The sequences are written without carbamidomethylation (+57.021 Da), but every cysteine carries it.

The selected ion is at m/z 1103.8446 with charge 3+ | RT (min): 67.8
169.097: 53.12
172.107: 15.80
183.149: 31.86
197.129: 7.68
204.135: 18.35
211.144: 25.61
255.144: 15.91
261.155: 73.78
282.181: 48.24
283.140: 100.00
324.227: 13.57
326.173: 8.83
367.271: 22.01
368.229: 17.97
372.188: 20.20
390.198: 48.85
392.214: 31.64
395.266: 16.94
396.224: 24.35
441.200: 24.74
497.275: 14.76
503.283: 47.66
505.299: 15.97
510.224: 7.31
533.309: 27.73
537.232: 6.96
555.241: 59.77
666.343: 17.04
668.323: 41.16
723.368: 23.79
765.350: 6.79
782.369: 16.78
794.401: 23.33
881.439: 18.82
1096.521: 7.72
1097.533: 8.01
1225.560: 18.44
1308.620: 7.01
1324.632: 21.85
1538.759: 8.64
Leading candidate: APILSDSSCKSAYPGQITSNMFCAGYLEGGK
ID confidence: strong
Formula: C142H221N37O48S3
Monoisotopic mass: 3308.5152 Da
Error: -1.0 ppm
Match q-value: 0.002
Observed mass: 3308.512 Da
Residues the ladder does not order: A1-P2, S5-C23, G30-K31
Annotated peaks: 283.140: int PGQ; 261.155: y3; 169.097: b2; 390.198: y4; 282.181: b3; 503.283: y5; 396.224: int PGQI; 723.368: y7; 794.401: y8; 367.271: a4; 372.188: y4-H2O; 204.135: y2; 666.343: y6; 395.266: b4; 497.275: int PGQIT; 324.227: int PIL

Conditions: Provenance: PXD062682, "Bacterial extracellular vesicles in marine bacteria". Experimental condition: organism: marine metagenome; setting: surface seawater, about 6 m depth, South Pacific Ocean. Protease: trypsin. The instrument in this experiment was Q Exactive HF; ions were fragmented by HCD.